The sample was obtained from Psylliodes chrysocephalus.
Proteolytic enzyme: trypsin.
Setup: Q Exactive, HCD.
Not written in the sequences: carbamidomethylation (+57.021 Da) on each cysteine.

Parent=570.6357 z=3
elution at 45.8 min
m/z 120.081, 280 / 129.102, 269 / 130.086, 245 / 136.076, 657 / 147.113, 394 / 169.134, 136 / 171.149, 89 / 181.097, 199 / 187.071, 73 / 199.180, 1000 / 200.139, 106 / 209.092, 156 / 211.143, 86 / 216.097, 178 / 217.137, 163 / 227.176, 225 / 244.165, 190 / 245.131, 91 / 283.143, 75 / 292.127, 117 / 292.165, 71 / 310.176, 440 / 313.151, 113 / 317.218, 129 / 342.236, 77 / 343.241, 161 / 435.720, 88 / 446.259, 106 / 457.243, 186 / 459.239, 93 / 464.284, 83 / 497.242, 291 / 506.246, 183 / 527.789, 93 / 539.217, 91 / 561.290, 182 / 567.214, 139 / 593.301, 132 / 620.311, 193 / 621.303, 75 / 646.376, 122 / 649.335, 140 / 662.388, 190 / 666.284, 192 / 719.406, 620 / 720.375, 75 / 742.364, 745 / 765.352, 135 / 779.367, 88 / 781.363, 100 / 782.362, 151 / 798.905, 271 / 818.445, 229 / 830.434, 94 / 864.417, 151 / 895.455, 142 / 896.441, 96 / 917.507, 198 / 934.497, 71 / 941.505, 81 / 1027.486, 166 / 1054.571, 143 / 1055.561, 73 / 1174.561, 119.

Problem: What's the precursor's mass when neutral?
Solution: (m/z − 1.00728) × 3 = 1708.885 Da.

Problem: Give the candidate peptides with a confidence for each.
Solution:
#1 ILGENEHVVVYFYK: 0.99

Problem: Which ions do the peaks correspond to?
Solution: 147.113 -> y1; 310.176 -> y2; 457.243 -> y3; 620.311 -> y4; 818.445 -> y6; 917.507 -> y7; 1054.571 -> y8; 527.789 -> y8^2+; 649.335 -> y10^2+; 742.364 -> y12^2+; 798.905 -> y13^2+; 227.176 -> b2; 129.102 -> y1-18; 130.086 -> y1-17; 292.165 -> y2-18; 199.180 -> a2; 187.071 -> int(GE); 120.081 -> imm F; 136.076 -> imm Y

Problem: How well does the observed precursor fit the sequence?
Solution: Since the calculated m/z is 570.6348, the error works out to +1.6 ppm.

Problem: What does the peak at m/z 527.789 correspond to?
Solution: For m/z 527.789, the assignment is y8^2+: the last 8 residues (HVVVYFYK), charge 2+.

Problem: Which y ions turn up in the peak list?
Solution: y1, y2, y3, y4, y6, y7, y8, y10, y12 and y13.